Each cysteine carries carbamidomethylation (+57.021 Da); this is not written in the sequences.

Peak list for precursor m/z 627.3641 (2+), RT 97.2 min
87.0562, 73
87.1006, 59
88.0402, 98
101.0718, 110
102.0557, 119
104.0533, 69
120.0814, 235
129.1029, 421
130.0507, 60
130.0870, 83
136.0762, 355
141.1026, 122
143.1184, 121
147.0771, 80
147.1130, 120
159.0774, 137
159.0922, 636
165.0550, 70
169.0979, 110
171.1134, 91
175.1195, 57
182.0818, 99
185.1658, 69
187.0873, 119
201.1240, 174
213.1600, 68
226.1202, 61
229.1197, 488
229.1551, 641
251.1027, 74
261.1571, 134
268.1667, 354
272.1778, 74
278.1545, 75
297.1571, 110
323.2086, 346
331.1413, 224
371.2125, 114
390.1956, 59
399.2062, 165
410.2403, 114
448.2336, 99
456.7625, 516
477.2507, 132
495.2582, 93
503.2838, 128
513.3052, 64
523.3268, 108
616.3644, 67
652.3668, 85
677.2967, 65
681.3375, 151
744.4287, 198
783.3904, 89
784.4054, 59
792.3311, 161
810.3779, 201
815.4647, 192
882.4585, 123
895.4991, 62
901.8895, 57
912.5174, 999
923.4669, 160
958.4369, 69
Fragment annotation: 912.5174 y9, 456.7625 y9(2+), 229.1197 b2, 129.1029 y1-H2O, 744.4287 y7, 815.4647 y8, 201.1240 a2, 261.1571 y2, 503.2838 y4, 147.1130 y1, 102.0557 imm. E, 410.2403 internal-PAGAI, 297.1571 internal-PAGA, 523.3268 internal-PAGAIL, 88.0402 imm. D, 130.0870 y1-NH3, 87.0562 imm. N, 616.3644 y5, 513.3052 y10(2+), 895.4991 y9-NH3, 226.1202 internal-PAG, 390.1956 y3
Shortlist: {"IDIPAGAILENK": "99%"}
Monoisotopic mass: 1252.7027 Da
Precursor mass error: +8.7 ppm
From protein: UTP--glucose-1-phosphate uridylyltransferase (NEMVEDRAFT_v1g178554, A7RIW3)
Position in protein: 478-489
Species: Nematostella vectensis
Residues whose order the peaks leave open: I1-D2, G6-A7

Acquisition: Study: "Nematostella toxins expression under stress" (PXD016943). The sample was obtained from Nematostella vectensis. Sample details: material: whole polyps (3 females pooled); strain: North Carolina population; treatment: control (20 °C, normal conditions). The digestion used trypsin. How were the spectra acquired? On Q Exactive, using HCD.